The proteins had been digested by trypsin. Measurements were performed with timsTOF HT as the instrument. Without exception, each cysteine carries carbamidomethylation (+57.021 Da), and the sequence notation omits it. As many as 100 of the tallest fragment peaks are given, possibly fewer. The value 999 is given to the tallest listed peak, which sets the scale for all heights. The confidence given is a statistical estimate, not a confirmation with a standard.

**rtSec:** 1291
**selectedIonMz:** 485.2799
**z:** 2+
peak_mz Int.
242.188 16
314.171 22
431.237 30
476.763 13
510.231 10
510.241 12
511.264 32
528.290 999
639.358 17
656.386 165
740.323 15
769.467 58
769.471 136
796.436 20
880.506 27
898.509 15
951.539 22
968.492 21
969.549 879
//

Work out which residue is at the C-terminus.
R (arginine).

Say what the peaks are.
internal-LK = 242.188, b3+ = 314.171, y4+ = 431.237, prec-NH3++ = 476.763, y5-NH3+ = 511.264, y5+ = 528.290, y6-NH3+ = 639.358, y6+ = 656.386, y7+ = 769.467, y8-H2O+ = 880.506, y8+ = 898.509, prec+ = 969.549

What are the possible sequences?
AELKPAANR (near certain)

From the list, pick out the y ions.
y4, y5, y6, y7 and y8.

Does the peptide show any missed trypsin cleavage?
None were missed.